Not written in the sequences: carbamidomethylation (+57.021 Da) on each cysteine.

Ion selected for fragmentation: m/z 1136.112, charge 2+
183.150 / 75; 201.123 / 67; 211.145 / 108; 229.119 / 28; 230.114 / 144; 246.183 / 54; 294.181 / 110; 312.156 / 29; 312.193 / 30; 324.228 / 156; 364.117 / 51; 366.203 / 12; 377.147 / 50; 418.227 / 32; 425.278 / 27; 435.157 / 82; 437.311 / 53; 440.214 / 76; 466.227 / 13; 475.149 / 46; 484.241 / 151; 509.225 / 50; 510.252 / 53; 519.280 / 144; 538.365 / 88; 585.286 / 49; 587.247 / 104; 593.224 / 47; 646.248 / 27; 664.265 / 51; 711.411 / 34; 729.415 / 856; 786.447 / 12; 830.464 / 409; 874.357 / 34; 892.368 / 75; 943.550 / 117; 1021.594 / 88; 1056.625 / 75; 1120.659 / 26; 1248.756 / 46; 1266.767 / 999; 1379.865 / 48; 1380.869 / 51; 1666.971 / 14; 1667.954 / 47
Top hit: EVTQM(+15.99)TDAIPLLITPLTGDVK
Assignment confidence: 0.99
Modifications: oxidation on M5 | Intensity explained: 89% | Cleavages seen: 11 of 20 | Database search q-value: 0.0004 | Species: Leishmania mexicana | Precursor neutral mass: 2270.209 Da
Ions assigned: 1266.767 y12, 729.415 y7, 830.464 y8, 324.228 IPL internal, 484.241 PLTGD internal, 519.280 y5, 230.114 TQ internal, 943.550 y9, 294.181 ITP-H2O internal, 211.145 IP internal, 587.247 b5-H2O, 538.365 PLLIT internal, 435.157 M(+15.99)TDA internal, 440.214 b4-H2O, 892.368 b8, 1056.625 y10, 183.150 IP-CO internal, 201.123 a2, 246.183 y2, 437.311 IPLL internal, 364.117 M(+15.99)TD internal, 1380.869 y13 isotope, 377.147 TQM(+15.99) internal, 1379.865 y13, 1248.756 y12-H2O, 874.357 b8-H2O, 711.411 y7-H2O, 418.227 y4, 312.193 ITP internal, 312.156 b3-H2O, 229.119 b2, 425.278 LITP internal, 1666.971 y16

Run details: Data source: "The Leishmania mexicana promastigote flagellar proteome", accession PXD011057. The biological source of the sample is Leishmania mexicana MHOM/GT/2001/U1103. Calcium shock and shearing, sucrose gradient centrifugation, 1% octylglucoside soluble/insoluble split; SDS-PAGE lanes cut into eight gel slices, TCEP/iodoacetamide, PNGase F deglycosylation, trypsin digestion, C18 desalting; Ultimate 3000 RSLCnano coupled to Q Exactive Orbitrap. Sample details: run type: fraction series; time: promastigote stage; material: deflagellated cell bodies; extract: detergent-soluble (1% octylglucoside supernatant); fraction: gel slice 3. enzyme=trypsin. Which instrument? Q Exactive.